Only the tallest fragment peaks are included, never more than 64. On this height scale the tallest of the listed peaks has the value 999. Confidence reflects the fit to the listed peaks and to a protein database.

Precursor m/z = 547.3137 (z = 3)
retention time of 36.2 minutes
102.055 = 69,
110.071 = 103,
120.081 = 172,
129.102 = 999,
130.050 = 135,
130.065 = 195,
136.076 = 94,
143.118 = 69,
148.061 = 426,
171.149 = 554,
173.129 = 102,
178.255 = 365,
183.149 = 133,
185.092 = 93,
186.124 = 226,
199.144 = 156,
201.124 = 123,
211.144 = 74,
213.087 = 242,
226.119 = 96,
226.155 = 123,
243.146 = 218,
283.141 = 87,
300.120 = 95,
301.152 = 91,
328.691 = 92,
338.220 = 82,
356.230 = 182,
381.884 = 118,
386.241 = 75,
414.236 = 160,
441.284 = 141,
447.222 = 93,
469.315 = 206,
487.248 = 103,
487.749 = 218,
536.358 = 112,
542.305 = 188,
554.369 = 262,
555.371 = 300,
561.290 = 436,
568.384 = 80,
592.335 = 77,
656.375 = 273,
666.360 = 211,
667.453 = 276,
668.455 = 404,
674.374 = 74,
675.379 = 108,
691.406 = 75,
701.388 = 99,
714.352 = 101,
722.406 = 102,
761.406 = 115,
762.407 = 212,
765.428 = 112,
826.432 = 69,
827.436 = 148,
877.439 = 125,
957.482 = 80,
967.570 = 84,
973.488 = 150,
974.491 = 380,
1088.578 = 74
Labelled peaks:
y1 +E	148.061
y5	561.290
y6 +I	674.374
y7 +S	761.406
y9 +PD	973.488
y9++	487.248
b2 +VV	199.144
b4 +NK	441.284
b5 +L	554.369
b6 +I	667.453
y1-H2O	130.050
b5-H2O	536.358
a2	171.149
internal PDS	300.120
internal GKD	301.152
internal NKL	356.230
internal SIGK	386.241
internal IGKD	414.236
internal NKLI	469.315
Imm-E	102.055
Proposed peptide: VVNKLIPDSIGKDIE
ID confidence: high
PTMs: none; Calculated monoisotopic mass: 1638.9192 Da; Mass error: +0.0 ppm; Share of listed intensity explained: 34%; Bond coverage: 8 of 14; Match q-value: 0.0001; Source protein: Small ribosomal subunit protein eS1 (RPS3A, P61247); Location: 184-198

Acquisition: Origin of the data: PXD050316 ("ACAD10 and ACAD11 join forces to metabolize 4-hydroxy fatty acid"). Sample from Homo sapiens. Experimental condition: material: cell lysate affinity pull-down; extract: anti-HA pull-down. Proteolytic enzyme: Glu-C. The instrument in this experiment was Orbitrap Fusion Lumos; ions were fragmented by HCD.